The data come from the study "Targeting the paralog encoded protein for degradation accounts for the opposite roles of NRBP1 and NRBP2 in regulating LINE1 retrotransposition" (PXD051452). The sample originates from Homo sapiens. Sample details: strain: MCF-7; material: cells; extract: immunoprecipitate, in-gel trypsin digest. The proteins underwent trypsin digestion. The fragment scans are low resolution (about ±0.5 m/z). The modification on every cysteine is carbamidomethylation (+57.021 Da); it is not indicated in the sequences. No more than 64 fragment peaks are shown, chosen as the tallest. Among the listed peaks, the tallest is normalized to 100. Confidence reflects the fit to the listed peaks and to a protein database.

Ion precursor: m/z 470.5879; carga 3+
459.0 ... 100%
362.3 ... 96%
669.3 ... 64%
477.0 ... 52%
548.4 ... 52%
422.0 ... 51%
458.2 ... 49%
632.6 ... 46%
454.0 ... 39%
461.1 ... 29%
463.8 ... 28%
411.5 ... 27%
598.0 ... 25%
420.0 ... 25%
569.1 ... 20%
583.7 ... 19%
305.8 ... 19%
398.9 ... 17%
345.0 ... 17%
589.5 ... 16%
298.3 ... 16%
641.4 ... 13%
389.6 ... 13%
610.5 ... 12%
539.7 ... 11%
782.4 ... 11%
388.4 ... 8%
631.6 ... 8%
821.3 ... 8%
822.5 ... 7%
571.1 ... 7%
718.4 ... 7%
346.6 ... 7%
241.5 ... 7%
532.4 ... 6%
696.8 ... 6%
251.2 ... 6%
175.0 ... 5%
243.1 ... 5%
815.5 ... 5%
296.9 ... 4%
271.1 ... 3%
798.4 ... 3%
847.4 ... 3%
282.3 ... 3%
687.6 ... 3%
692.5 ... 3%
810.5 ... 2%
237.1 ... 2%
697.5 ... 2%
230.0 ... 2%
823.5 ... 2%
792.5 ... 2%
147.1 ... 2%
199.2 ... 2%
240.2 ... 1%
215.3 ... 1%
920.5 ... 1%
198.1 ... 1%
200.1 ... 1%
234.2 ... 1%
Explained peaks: 147.1 [y1 +K] | 610.5 [y5] | 305.8 [y5^2] | 362.3 [y6^2 +I] | 420.0 [y7^2 +D] | 477.0 [y8^2 +N] | 548.4 [y9^2 +E[Methyl]] | 598.0 [y10^2 +V] | 398.9 [y10^3] | 641.4 [y11^2 +S] | 458.2 [b4] | 632.6 [b11^2] | 422.0 [b11^3] | 298.3 [b3-17] | 669.3 [b6-18] | 782.4 [b7-18]
Candidates, best first:
1) QSVE[Methyl]NDIHGLRK	90%
Mods: methylation on E4 | Error: -0.3 ppm | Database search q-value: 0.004 | From protein: Keratin, type I cytoskeletal 18 (KRT18, P05783) | Residues: 176-187 | Protein's organism: Homo sapiens | Stretches of unproven order: H8-R11